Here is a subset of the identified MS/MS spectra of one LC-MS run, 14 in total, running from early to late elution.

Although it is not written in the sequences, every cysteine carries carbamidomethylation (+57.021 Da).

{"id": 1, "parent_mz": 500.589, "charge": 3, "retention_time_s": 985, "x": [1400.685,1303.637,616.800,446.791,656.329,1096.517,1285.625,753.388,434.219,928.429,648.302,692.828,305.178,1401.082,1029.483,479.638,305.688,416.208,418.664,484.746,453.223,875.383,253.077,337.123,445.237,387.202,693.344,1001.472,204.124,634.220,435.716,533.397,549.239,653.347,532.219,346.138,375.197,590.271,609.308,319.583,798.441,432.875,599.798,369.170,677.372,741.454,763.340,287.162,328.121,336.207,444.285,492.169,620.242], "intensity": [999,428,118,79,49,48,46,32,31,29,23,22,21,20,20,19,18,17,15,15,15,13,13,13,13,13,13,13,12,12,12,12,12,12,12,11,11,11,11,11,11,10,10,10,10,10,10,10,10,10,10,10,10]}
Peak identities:
y3 +TGK	305.178
y4 +E	434.219
y5 +D	549.239
y7 +DV	763.340
y11^2+	616.800
y12 +A	1303.637
y13 +P	1400.685
y4-H2O	416.208
y5-NH3	532.219
y12-H2O	1285.625
int(PAAE)	369.170
Ranked matches:
1) VPAAERIDVDETGK [0.90]
Modified residues: none; Bonds covered: 7 of 13

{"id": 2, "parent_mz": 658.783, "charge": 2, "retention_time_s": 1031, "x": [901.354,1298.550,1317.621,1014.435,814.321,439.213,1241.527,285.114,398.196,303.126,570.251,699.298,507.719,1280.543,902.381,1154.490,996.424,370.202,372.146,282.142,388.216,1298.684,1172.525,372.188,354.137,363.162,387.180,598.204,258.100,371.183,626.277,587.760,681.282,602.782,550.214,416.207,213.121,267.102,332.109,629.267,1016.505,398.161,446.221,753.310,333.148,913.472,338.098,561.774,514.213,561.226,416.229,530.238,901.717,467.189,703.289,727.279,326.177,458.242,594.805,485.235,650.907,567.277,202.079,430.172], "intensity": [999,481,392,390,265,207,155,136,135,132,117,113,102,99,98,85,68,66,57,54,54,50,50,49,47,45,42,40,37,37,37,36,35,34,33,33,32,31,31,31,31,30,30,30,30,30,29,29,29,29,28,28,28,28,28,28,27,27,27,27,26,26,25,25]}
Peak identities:
y3 +YEK	439.213
y4 +M	570.251
y5 +E	699.298
y6 +D	814.321
y7 +S	901.354
y8 +I	1014.435
y8^2+	507.719
b3 +GSG	202.079
b4 +T	303.126
b5 +I	416.207
y5-H2O	681.282
y8-H2O	996.424
y10-H2O	1154.490
y11-H2O	1241.527
b4-H2O	285.114
b5-H2O	398.196
b6-H2O	485.235
a5	388.216
Ranked matches:
1) GSGTISDEMYEK [0.99]
Modified residues: none; Bonds covered: 7 of 11

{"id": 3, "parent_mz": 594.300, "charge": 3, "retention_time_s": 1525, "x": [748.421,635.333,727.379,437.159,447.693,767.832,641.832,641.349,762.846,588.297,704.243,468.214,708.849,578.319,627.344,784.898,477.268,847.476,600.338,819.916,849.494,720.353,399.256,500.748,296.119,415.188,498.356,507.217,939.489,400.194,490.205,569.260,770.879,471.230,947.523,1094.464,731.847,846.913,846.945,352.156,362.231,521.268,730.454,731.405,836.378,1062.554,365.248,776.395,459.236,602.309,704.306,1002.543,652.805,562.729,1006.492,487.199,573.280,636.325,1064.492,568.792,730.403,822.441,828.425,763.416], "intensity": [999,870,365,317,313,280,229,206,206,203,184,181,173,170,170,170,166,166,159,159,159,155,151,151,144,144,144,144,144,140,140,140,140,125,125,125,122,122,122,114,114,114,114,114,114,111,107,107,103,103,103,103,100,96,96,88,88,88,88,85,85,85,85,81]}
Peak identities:
y4	477.268
y5 +T	578.319
y6 +G	635.333
y7 +L	748.421
y8 +V	847.476
y12^2+	641.349
y14^2+ +AT	727.379
y16^2+ +AN	819.916
y7-H2O	730.403
y7-NH3	731.405
y17-NH3^2+	846.913
precursor-H2O^3+	588.297
Ranked matches:
1) AAANATGYDVVLGTDSKK [0.90]
Modified residues: none; Bonds covered: 8 of 17

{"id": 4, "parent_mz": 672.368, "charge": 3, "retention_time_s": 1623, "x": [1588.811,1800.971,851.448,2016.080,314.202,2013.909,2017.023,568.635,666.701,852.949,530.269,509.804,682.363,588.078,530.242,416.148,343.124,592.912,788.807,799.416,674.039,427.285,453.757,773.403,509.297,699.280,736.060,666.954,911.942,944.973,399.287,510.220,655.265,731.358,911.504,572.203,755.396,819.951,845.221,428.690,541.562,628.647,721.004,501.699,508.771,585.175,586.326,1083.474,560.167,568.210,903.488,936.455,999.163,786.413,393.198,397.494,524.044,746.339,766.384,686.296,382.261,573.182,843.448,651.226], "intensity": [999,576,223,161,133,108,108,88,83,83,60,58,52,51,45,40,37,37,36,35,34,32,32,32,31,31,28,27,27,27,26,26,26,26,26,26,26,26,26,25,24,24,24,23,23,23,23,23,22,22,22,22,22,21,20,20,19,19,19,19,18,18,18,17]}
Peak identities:
y9^2+	509.297
y14	1588.811
y15^2+ +L	851.448
y16 +V	1800.971
b3 +TIV	314.202
b4 +L	427.285
b15^2+	819.951
y14-NH3^2+	786.413
precursor-NH3^3+	666.701
Ranked matches:
1) TIVLPETEDKRTLAATEK [0.90]
Modified residues: none; Bonds covered: 5 of 17

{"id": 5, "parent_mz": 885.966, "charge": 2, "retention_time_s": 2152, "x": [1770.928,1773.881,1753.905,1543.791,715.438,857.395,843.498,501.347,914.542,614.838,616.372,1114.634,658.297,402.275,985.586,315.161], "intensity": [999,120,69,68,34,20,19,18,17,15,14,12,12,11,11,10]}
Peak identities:
y3 +VKR	402.275
y4 +V	501.347
y5 +D	616.372
y6 +V	715.438
y7 +Q	843.498
y8 +A	914.542
y11^2+ +DQA	614.838
y14 +SID	1543.791
b3 +NLS	315.161
b6 +IDD	658.297
b8 +QA	857.395
precursor	1770.928
Ranked matches:
1) NLSIDDQAAQVDVVKR [0.99]
Modified residues: none; Bonds covered: 10 of 15

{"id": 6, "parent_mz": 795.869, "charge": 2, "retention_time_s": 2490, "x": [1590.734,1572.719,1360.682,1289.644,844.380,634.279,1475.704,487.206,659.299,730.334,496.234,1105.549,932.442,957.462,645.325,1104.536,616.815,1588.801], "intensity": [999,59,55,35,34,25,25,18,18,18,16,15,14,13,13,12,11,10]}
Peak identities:
y4	496.234
y5 +Y	659.299
y6 +A	730.334
y7 +N	844.380
y8 +L	957.462
y9 +F	1104.536
y10^2+ +K	616.815
y11 +G	1289.644
y11^2+	645.325
y12 +A	1360.682
y13 +D	1475.704
b5	487.206
b6 +F	634.279
b9 +LNA	932.442
precursor	1590.734
y9 13C	1105.549
Ranked matches:
1) DDAGKFLNAYYDAK [0.99]
Modified residues: none; Bonds covered: 10 of 13

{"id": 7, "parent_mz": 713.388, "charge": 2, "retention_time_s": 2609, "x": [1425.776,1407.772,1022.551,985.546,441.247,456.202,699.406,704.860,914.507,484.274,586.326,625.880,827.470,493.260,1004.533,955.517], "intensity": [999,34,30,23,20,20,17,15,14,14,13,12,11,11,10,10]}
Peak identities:
y3 +FFK	441.247
b5	586.326
b6 +L	699.406
b7 +Q	827.470
b8 +S	914.507
b9 +A	985.546
b9-H2O^2+	484.274
precursor	1425.776
Ranked matches:
1) RTNTILQSAFFK [0.90]
Modified residues: none; Bonds covered: 5 of 11

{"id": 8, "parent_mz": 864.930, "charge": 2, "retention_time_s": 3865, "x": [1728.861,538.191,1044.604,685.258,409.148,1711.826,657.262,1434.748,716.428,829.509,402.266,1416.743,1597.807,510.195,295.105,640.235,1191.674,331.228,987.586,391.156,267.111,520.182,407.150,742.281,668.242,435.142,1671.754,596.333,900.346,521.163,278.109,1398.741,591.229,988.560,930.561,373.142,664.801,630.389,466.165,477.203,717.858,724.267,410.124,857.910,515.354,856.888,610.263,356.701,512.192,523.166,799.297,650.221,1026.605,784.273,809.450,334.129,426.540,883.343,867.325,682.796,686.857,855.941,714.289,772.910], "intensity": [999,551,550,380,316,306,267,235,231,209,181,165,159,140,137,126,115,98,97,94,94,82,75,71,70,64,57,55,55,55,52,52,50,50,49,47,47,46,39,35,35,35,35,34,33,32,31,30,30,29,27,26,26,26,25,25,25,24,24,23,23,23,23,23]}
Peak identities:
y3 +LAK	331.228
y4 +A	402.266
y5 +L	515.354
y7 +SN	716.428
y8 +L	829.509
y9 +T	930.561
y10 +G	987.586
y11 +G	1044.604
y12 +F	1191.674
y12^2+	596.333
y14 +NE	1434.748
y15 +Y	1597.807
b2 +MY	295.105
b3 +N	409.148
b4 +E	538.191
b5 +F	685.258
b6 +G	742.281
b7 +G	799.297
b8 +T	900.346
y11-H2O	1026.605
y14-H2O	1416.743
b4-H2O	520.182
b4-NH3	521.163
b5-NH3	668.242
b6-H2O	724.267
b8-NH3	883.343
a2	267.111
a4	510.195
a5	657.262
a6	714.289
precursor-H2O^2+	855.941
int(YN)	278.109
int(NEF)	391.156
int(YNE)	407.150
Ranked matches:
1) MYNEFGGTLSNLALAK [0.99]
Modified residues: none; Bonds covered: 12 of 15

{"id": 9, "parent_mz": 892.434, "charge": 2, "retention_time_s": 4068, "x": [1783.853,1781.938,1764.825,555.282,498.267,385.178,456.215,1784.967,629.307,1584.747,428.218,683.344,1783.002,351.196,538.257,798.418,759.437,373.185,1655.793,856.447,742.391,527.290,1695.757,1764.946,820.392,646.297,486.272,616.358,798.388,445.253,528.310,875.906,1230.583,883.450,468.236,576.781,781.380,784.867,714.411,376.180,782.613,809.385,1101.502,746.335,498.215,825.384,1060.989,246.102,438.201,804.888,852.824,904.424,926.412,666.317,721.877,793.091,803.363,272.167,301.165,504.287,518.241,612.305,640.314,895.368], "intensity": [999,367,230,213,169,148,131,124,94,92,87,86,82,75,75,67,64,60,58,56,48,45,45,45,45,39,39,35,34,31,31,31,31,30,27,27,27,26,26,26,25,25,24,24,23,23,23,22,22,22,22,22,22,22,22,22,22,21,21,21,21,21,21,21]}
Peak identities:
y3 +GFK	351.196
y4 +F	498.267
y5 +M	629.307
y6 +L	742.391
y7 +N	856.447
y9 +NM	1101.502
y14	1584.747
y15 +A	1655.793
b5	385.178
b6 +A	456.215
b7 +V	555.282
b8 +Q	683.344
b6-H2O	438.201
b7-NH3	538.257
b8-NH3	666.317
a6	428.218
a7	527.290
precursor	1783.853
Ranked matches:
1) GAAGQAVQNMNLMFGFK [0.99]
Modified residues: none; Bonds covered: 11 of 16

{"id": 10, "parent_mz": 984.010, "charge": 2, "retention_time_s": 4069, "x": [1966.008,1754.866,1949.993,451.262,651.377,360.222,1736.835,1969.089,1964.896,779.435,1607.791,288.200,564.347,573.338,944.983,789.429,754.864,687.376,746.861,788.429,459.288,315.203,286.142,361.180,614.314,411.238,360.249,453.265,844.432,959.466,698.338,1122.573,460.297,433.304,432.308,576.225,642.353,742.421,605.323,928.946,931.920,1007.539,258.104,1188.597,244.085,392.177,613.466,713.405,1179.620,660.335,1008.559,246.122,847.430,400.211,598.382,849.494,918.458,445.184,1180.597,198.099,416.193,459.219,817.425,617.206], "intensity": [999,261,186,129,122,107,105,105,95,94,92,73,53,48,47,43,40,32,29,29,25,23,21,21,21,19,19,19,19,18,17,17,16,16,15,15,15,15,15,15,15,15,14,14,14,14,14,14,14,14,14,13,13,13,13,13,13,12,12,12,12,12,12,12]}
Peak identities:
y2 +IR	288.200
y3 +Y	451.262
y4 +L	564.347
y5 +S	651.377
y6 +Q	779.435
y8 +DI	1007.539
y9 +D	1122.573
y10 +G	1179.620
y13^2+ +NNT	754.864
y14 +V	1607.791
y15 +F	1754.866
b3 +IVF	360.222
b4 +V	459.288
b5 +N	573.338
b6 +N	687.376
b7 +T	788.429
b11	1188.597
y15-H2O	1736.835
y16-H2O^2+	918.458
Ranked matches:
1) IVFVNNTGDDIQSLYIR [0.99]
Modified residues: none; Bonds covered: 13 of 16

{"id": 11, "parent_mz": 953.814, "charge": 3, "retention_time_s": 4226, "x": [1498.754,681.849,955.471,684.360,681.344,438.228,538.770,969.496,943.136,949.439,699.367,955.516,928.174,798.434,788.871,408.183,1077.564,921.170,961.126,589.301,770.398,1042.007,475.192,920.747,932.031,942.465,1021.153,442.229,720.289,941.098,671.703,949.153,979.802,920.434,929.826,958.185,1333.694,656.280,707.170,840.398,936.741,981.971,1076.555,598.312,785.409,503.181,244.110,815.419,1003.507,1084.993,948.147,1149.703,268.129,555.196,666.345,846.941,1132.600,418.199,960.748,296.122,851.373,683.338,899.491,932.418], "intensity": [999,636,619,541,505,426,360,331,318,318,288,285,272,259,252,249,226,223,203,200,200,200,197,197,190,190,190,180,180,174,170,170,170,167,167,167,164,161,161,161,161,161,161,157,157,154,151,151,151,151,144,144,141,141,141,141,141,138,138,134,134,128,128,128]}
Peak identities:
y3 +YQK	438.228
y5 +EV	666.345
y9	1076.555
y10^2+ +T	589.301
y12^2+ +PS	681.344
y18^2+	981.971
b4	442.229
b6 +GV	598.312
b7 +T	699.367
b8 +V	798.434
b15	1498.754
precursor-NH3^3+	948.147
y12^2+ 13C	681.849
Ranked matches:
1) LVDNGVTVVVEGANMPSTPEAIEVYQK [0.90]
Modified residues: none; Bonds covered: 10 of 26

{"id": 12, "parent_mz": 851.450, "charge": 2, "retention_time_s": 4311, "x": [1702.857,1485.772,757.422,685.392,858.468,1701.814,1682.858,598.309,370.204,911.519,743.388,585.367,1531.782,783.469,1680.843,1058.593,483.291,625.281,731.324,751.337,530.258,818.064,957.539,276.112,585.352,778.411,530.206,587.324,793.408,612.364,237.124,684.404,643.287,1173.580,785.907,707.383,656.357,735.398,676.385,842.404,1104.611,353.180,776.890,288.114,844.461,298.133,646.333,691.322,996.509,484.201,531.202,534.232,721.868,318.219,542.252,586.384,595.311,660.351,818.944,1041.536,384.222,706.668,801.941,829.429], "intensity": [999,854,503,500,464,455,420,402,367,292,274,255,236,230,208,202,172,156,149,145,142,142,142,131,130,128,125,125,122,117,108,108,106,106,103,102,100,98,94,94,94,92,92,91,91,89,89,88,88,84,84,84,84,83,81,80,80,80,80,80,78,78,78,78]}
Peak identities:
y5	585.367
y7 +GD	757.422
y8 +T	858.468
y9 +V	957.539
y10 +F	1104.611
y14	1531.782
b4	370.204
b5 +L	483.291
b6 +D	598.309
b8 +FV	844.461
b4-NH3	353.180
Ranked matches:
1) AVQALDFVTGDPSILR [0.99]
Modified residues: none; Bonds covered: 8 of 15

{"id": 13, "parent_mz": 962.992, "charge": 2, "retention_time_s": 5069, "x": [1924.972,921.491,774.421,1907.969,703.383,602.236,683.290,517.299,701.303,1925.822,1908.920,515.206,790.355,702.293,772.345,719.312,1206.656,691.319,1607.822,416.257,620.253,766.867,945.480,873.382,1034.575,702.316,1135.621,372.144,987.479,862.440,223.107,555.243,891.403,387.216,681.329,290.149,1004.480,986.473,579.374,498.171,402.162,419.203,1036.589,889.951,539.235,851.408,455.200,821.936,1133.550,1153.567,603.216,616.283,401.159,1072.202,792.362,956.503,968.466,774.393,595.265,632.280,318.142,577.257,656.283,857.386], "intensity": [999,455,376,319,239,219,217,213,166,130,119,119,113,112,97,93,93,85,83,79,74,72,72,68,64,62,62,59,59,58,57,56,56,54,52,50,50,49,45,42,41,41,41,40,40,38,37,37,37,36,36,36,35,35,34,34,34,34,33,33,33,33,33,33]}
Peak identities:
y4	416.257
y6 +WT	703.383
y7 +A	774.421
y8 +F	921.491
y9 +I	1034.575
y10 +T	1135.621
y11 +A	1206.656
b6	620.253
b7 +V	719.312
b8 +A	790.355
b9 +T	891.403
b10 +I	1004.480
y17-NH3^2+	889.951
b5-H2O	515.206
b6-H2O	602.236
b6-NH3	603.216
b7-H2O	701.303
b7-NH3	702.293
b8-H2O	772.345
b9-H2O	873.382
b10-H2O	986.473
b11-H2O	1133.550
a7	691.319
precursor	1924.972
b10-H2O 13C	987.479
Ranked matches:
1) ETSTNSVATIFAWTGALR [0.90]
Modified residues: none; Bonds covered: 8 of 17

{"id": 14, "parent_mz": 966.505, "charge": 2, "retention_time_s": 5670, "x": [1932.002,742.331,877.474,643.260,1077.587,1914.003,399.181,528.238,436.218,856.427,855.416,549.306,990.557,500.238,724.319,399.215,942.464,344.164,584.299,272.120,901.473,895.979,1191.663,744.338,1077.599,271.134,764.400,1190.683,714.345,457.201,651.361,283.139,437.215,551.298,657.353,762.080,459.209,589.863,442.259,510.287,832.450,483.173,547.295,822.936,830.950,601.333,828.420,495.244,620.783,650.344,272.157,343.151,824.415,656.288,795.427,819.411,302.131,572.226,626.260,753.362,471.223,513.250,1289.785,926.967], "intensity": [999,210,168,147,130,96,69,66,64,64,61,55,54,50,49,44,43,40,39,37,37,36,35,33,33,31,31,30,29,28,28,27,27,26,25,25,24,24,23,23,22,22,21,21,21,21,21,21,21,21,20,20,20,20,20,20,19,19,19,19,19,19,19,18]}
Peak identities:
y4	436.218
y5 +L	549.306
y6 +T	650.344
y7 +N	764.400
y8 +I	877.474
y9 +L	990.557
y10 +S	1077.599
y11 +L	1190.683
y16^2+	795.427
y17^2+ +A	830.950
b3 +AAE	272.120
b6 +AGG	457.201
b7 +A	528.238
b8 +D	643.260
b9 +V	742.331
b10 +L	855.416
b11 +S	942.464
b9-H2O	724.319
precursor	1932.002
int(LTG)	272.157
b10 13C	856.427
Ranked matches:
1) AAEAGGADVLSLINTLTGMK [0.99]
Modified residues: none; Bonds covered: 13 of 19

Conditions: The digesting enzyme was trypsin.